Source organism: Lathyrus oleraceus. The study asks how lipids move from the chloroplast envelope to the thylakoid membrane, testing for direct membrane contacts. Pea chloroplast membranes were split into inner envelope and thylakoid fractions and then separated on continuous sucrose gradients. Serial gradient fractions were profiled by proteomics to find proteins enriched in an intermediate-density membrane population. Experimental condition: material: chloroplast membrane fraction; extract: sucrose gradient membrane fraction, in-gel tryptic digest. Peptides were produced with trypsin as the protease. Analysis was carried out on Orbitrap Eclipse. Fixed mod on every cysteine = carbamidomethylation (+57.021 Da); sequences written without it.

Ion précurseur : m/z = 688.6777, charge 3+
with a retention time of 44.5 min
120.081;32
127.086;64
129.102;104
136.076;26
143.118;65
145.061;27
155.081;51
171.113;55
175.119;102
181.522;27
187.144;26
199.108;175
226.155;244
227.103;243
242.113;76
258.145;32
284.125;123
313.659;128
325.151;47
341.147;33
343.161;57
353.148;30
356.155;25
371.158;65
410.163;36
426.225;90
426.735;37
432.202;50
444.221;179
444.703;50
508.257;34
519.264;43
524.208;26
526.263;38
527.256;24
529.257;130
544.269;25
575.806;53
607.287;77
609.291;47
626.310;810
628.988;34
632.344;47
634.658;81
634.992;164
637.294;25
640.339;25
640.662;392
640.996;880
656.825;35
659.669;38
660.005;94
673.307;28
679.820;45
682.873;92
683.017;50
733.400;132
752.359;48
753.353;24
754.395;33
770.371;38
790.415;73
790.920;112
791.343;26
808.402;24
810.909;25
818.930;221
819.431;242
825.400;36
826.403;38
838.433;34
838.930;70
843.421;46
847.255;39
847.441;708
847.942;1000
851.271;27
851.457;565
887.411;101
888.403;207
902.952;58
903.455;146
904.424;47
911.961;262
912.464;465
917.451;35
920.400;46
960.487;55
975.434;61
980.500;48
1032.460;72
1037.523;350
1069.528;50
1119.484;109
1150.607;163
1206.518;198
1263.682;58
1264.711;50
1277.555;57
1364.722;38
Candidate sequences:
1. SGPEGGNTTLLGEPKPPPCR (high)
Mods: only the fixed ones; Molecular formula: C87H142N26O30S; Precursor mass error: +0.3 ppm; Explained intensity: 75%; Backbone bonds with an ion: 17 of 19; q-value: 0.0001; Residues the ladder does not order: P14-K15, P18-C19
Labelled peaks: {"127.086": "int GP-CO", "143.118": "int LG-CO", "145.061": "b2", "155.081": "int GP", "171.113": "int LG", "175.119": "y1", "199.108": "int PE-CO", "226.155": "int PK", "227.103": "int PE", "242.113": "b3", "284.125": "int GPE", "313.659": "y5 2+", "341.147": "int GPEG", "343.161": "a4", "353.148": "b4-H2O", "371.158": "b4", "410.163": "b5-H2O", "432.202": "y3", "519.264": "y9 2+", "529.257": "y4", "575.806": "y10 2+", "626.310": "y5", "632.344": "y11 2+", "640.662": "y18 3+", "640.996": "y18 3+ iso1", "659.669": "y19 3+", "682.873": "y12 2+", "733.400": "y13 2+", "790.415": "y14 2+", "790.920": "y14 2+ iso1", "808.402": "b17-NH3 2+", "818.930": "y15 2+", "819.431": "y15 2+ iso1", "838.433": "y16-H2O 2+", "838.930": "y16-NH3 2+", "847.441": "y16 2+", "847.942": "y16 2+ iso1", "851.457": "y7", "902.952": "y17-H2O 2+", "903.455": "y17-NH3 2+", "911.961": "y17 2+", "912.464": "y17 2+ iso1", "960.487": "y18 2+", "980.500": "y8", "1037.523": "y9", "1150.607": "y10", "1263.682": "y11"}